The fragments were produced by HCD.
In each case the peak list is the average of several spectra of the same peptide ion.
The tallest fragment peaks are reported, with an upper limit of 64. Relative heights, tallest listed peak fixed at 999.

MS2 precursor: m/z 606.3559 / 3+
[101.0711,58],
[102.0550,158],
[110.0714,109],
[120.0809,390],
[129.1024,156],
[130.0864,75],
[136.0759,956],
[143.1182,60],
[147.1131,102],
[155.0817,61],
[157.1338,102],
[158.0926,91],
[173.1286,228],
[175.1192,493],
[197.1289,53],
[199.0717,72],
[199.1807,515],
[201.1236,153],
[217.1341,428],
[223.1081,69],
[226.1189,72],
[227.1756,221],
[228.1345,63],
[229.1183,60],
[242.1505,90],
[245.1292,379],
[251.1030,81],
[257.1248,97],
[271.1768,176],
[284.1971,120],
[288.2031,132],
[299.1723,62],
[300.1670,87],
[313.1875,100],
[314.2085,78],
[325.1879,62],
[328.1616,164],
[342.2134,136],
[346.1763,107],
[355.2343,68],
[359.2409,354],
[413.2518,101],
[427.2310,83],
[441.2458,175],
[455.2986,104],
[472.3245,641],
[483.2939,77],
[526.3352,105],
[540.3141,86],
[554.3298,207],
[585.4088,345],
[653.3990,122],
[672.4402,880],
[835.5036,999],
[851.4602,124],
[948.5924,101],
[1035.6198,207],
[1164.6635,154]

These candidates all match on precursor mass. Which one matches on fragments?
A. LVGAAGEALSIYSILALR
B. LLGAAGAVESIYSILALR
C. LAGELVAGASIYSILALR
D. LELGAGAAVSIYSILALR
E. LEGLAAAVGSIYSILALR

B, namely LLGAAGAVESIYSILALR. Matched ions (b and y): 9 for A, 16 for B, 10 for C, 10 for D and 11 for E.

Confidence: high
Assignments: [(175.1192, "y1+"), (288.2031, "y2+"), (359.2409, "y3+"), (472.3245, "y4+"), (585.4088, "y5+"), (672.4402, "y6+"), (835.5036, "y7+"), (948.5924, "y8+"), (1035.6198, "y9+"), (1164.6635, "y10+"), (227.1756, "b2+"), (284.1971, "b3+"), (355.2343, "b4+"), (483.2939, "b6+"), (554.3298, "b7+"), (653.3990, "b8+"), (158.0926, "y1-NH3+"), (271.1768, "y2-NH3+"), (342.2134, "y3-NH3+"), (455.2986, "y4-NH3+"), (851.4602, "b10-H2O+"), (199.1807, "a2+"), (526.3352, "a7+"), (173.1286, "internal-SI-CO"), (201.1236, "internal-SI"), (223.1081, "internal-YS-CO"), (228.1345, "internal-GAV"), (229.1183, "internal-VE"), (242.1505, "internal-LGA"), (251.1030, "internal-YS"), (257.1248, "internal-GAAG"), (299.1723, "internal-AGAV"), (313.1875, "internal-LGAA"), (314.2085, "internal-SIL"), (102.0550, "imm E"), (136.0759, "imm Y")]